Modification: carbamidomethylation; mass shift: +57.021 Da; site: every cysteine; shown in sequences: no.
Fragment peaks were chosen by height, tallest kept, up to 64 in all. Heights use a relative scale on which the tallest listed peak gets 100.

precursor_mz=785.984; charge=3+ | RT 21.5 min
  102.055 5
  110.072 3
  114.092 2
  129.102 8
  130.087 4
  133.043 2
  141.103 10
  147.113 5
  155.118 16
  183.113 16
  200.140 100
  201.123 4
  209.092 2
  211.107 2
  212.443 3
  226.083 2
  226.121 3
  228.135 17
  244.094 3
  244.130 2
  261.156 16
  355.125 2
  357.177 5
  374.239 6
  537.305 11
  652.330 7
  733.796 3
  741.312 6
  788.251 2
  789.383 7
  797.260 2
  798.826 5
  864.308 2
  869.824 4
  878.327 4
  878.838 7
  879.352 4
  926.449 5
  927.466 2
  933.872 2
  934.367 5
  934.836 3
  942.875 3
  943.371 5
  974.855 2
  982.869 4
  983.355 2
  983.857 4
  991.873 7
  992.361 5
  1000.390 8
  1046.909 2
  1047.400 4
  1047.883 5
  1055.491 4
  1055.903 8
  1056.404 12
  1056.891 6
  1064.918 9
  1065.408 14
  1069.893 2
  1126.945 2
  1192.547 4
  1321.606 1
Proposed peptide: NIENECN[Deamidated]CEHEHHDYLNK (0.95)
PTMs: deamidation on N7 | Calculated mass: 2354.9281 Da | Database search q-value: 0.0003 | Taxon: Clostridioides difficile
Annotation: 102.055 -> Imm-E | 110.072 -> Imm-H | 129.102 -> y1-18 | 130.087 -> y1-17 | 133.043 -> Imm-C(cam) | 147.113 -> y1 | 200.140 -> a2 | 211.107 -> b2-17 | 226.083 -> internal-EN-18 | 228.135 -> b2 | 244.094 -> internal-EN | 244.130 -> y2-17 | 261.156 -> y2 | 357.177 -> b3 | 374.239 -> y3 | 537.305 -> y4 | 652.330 -> y5 | 741.312 -> y11^2 | 789.383 -> y6 | 798.826 -> y12^2 | 869.824 -> y13-18^2 | 878.838 -> y13^2 | 926.449 -> y7 | 934.367 -> y14-18^2 | 934.836 -> y14-17^2 | 943.371 -> y14^2 | 982.869 -> b15-18^2 | 983.355 -> b15-17^2 | 983.857 -> b15-17^2+i | 991.873 -> b15^2 | 1000.390 -> y15^2 | 1055.491 -> y8 | 1055.903 -> y16-18^2 | 1056.404 -> y16-17^2 | 1064.918 -> y16^2 | 1192.547 -> y9 | 1321.606 -> y10

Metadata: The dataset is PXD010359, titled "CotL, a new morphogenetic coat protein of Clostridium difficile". Organism of origin: Clostridioides difficile 630. The sample: strain: 630; material: spores; extract: total spore proteins, urea 8 M. Peptides were produced with trypsin as the protease. MS2 spectra: HCD, acquired on Q Exactive HF.